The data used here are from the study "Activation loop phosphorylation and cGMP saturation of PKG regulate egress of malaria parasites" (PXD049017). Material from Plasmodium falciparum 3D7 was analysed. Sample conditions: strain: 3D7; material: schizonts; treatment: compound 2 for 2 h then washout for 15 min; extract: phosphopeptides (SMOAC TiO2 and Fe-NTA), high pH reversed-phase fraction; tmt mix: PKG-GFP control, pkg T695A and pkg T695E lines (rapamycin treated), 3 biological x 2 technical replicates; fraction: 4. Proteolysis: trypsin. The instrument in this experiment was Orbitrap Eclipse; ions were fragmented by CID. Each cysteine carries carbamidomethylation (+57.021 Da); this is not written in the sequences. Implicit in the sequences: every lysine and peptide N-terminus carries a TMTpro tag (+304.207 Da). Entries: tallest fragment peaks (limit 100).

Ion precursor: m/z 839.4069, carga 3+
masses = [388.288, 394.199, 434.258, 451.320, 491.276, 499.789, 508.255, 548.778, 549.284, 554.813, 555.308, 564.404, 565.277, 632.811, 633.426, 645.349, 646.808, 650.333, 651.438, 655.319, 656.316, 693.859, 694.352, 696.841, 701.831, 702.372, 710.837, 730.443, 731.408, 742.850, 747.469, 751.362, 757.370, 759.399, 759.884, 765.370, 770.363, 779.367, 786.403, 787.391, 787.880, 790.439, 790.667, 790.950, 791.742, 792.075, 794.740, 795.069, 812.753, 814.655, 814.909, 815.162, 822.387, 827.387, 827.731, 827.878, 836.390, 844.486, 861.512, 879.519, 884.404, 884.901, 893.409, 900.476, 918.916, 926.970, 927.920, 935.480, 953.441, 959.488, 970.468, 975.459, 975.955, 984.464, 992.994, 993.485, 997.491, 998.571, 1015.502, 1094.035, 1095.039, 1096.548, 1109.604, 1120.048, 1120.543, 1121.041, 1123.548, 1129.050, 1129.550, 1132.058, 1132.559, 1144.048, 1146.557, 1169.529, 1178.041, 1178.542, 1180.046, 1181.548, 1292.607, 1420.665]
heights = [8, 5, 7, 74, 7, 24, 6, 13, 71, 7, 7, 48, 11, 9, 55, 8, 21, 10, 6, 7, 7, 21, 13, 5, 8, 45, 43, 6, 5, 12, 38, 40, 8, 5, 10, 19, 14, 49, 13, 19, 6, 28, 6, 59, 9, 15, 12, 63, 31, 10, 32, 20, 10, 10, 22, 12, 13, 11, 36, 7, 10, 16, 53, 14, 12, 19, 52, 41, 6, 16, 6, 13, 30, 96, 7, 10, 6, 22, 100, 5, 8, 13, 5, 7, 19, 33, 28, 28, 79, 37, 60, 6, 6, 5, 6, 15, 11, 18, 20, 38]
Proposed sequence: EDTHLDNYQHNNS[+79.9663]IK, probability 0.99
Molecular formula: C92[13C]14H165N26[15N]4O38P
Error: -0.0 ppm
Share of listed intensity explained: 62%
Backbone bonds with an ion: 14 of 14
From protein: Merozoite organizing protein (PF3D7_0917000, Q8I2Y3)
Taxon: Plasmodium falciparum
Observed mass: 2515.199 Da
Residues whose order the peaks leave open: none
Fragment matches: 394.199 b4^2 | 434.258 b1 | 451.320 y1 | 499.789 y6-98^2 | 508.255 b6^2 | 548.778 y6^2 | 549.284 b2 | 564.404 y2 | 565.277 b7^2 | 633.426 y3-98 | 645.349 y8-98^2 | 646.808 b8^2 | 650.333 b3 | 701.831 b9-18^2 | 702.372 y9-98^2 | 710.837 b9^2 | 731.408 y3 | 742.850 y9-17^2 | 747.469 y4-98 | 751.362 y9^2 | 759.399 a4 | 759.884 y10-98^2 | 770.363 b10-18^2 | 779.367 b10^2 | 787.391 b4 | 827.387 b11-18^2 | 827.878 b11-17^2 | 836.390 b11^2 | 861.512 y5-98 | 884.404 b12-18^2 | 884.901 b12-17^2 | 893.409 b12^2 | 900.476 b5 | 927.920 b13-98^2 | 935.480 y13-98^2 | 959.488 y5 | 975.459 y13-18^2 | 975.955 y13-17^2 | 984.464 y13^2 | 992.994 y14-98^2 | 997.491 b6-18 | 998.571 y6-98 | 1015.502 b6 | 1096.548 y6 | 1129.550 b7 | 1292.607 b8 | 1420.665 b9